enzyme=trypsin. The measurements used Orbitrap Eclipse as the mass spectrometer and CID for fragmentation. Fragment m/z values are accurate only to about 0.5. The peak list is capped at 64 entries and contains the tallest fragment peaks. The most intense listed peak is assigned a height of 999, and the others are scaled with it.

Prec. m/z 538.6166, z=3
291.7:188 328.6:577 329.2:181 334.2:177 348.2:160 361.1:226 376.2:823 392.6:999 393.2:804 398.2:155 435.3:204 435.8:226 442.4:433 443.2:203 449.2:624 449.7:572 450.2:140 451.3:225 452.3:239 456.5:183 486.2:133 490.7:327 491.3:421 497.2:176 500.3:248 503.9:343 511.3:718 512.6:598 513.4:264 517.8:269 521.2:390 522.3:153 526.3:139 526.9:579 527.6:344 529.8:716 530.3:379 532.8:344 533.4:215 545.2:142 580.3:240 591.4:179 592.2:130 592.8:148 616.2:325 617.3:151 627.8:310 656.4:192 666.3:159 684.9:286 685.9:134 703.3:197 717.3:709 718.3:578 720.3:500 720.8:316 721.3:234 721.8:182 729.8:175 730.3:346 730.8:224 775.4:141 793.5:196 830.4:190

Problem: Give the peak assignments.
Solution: 545.2 y4, 616.2 y5, 717.3 y6, 830.4 y7, 442.4 b1, 656.4 b3, 449.2 b5²⁺, 730.3 b10²⁺, 513.4 a2, 532.8 precursor-H2O³⁺, 617.3 y5 iso1

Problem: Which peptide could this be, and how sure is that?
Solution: [TMTpro]-HVDQLTANFQH
Match confidence: 99%

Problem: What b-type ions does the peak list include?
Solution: b1, b3, b5 and b10.

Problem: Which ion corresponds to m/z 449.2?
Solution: m/z 449.2 is identified as b5²⁺, representing the first 5 residues (HVDQL), charge 2+.

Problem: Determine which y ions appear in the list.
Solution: y4, y5, y6 and y7.

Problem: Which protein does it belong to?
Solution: Putative tellurium resistance protein (KY5_7943c, A0A291QML5), residues 111 to 121.